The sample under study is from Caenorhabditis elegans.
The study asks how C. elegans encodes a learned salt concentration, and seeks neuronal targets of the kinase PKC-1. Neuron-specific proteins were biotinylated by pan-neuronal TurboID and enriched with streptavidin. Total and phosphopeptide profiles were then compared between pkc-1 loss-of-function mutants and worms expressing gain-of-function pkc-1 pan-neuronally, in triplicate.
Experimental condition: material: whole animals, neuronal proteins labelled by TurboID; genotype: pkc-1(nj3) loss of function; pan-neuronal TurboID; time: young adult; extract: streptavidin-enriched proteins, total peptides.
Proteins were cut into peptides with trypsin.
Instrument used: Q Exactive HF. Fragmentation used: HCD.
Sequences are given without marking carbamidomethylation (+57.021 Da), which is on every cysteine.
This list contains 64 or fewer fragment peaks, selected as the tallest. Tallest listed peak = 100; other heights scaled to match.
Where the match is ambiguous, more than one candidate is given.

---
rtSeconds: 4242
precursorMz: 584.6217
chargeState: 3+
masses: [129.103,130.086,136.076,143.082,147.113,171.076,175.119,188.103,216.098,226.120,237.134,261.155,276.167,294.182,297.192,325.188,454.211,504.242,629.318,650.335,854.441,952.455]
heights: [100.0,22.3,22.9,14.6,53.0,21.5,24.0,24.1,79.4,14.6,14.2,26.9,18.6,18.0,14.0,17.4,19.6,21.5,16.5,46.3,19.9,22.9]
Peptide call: KQNFHENPQYATFK
Reliability: highly likely, 90%
Mods: none; Theoretical neutral mass: 1750.8427 Da; Explained intensity: 40%; Bond coverage: 4 of 13; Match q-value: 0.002; Protein match: Protein transport protein SEC23 (sec-23, Q9U2Z1); Organism: Caenorhabditis elegans; Neutral mass: 1750.843 Da
Identified fragments:
y1-H2O: 129.103
y1-NH3: 130.086
immonium Y: 136.076
y1: 147.113
y2: 294.182
y5: 629.318
y7: 854.441